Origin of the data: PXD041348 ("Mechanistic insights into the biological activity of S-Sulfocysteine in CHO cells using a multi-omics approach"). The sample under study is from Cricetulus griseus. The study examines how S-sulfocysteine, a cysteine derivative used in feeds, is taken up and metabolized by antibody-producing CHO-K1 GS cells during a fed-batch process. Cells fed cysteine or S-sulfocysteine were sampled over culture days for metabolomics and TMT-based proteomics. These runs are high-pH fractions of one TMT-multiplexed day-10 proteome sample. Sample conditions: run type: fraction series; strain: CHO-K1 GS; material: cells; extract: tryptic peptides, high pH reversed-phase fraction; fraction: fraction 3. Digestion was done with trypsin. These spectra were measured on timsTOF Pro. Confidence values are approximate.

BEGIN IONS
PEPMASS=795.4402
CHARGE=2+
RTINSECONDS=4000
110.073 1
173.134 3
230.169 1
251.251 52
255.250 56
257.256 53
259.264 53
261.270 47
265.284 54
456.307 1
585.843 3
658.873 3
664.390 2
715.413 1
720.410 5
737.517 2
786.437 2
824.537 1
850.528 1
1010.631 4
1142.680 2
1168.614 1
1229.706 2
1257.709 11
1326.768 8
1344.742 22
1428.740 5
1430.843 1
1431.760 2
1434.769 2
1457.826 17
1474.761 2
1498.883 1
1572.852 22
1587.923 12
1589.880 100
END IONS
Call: (tmtpro)-K(tmtpro)SSVC(cam)SSLN
Confidence: 90%
Mods: a TMTpro tag on the N-terminus, a TMTpro tag on K1 and carbamidomethylation on C5 | Formula: C54[13C]14H118N14[15N]4O22S | Theoretical neutral mass: 1588.8740 Da | Error: -5.1 ppm | Matched intensity: 29% | Bond coverage: 5 of 8 | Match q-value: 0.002 | Neutral mass: 1588.866 Da
Fragment annotation: 585.843 -> b5(2+) | 720.410 -> b8-H2O(2+) | 737.517 -> b1 | 786.437 -> p-H2O(2+) | 1257.709 -> b6 | 1344.742 -> b7 | 1457.826 -> b8 | 1589.880 -> p